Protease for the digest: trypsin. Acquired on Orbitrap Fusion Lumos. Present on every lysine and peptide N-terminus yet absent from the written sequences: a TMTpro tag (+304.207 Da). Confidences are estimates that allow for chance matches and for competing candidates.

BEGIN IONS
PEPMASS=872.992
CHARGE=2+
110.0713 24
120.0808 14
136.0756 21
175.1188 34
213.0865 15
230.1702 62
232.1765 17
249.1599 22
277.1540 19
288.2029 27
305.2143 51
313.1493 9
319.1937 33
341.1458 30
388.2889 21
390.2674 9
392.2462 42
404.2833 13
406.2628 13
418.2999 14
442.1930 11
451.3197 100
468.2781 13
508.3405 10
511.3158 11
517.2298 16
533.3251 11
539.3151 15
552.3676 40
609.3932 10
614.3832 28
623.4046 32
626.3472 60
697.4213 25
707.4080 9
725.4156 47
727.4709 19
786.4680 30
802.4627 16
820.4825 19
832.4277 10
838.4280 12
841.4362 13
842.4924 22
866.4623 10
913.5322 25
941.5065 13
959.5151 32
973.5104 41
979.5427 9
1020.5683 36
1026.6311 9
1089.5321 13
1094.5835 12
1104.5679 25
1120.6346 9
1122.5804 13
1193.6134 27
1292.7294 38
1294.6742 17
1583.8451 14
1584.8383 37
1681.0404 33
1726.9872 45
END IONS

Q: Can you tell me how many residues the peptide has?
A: Residue count: 10.

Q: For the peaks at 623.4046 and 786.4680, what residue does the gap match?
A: They sit 163.0634 apart, and that matches tyrosine (Y) (residue mass 163.0633).

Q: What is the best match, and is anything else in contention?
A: {"SFSVFSYATK": 0.99}

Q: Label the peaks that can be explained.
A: 451.32 = y1, 552.37 = y2, 623.40 = y3, 786.47 = y4, 1020.57 = y6, 392.25 = b1, 539.32 = b2, 626.35 = b3, 725.42 = b4, 959.52 = b6, 1122.58 = b7, 1193.61 = b8, 1294.67 = b9, 707.41 = b4-H2O, 941.51 = b6-H2O, 1104.57 = b7-H2O, 511.32 = a2, 697.42 = a4, 1094.58 = a7, 120.08 = immonium F, 136.08 = immonium Y, 305.21 = cleaved tag

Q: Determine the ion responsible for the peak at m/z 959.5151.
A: m/z 959.5151 corresponds to b6, i.e. the first 6 residues (SFSVFS), charge 1+.

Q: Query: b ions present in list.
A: b1, b2, b3, b4, b6, b7, b8 and b9.

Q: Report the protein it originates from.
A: C-reactive protein (Crp, P14847), residues 67 to 76.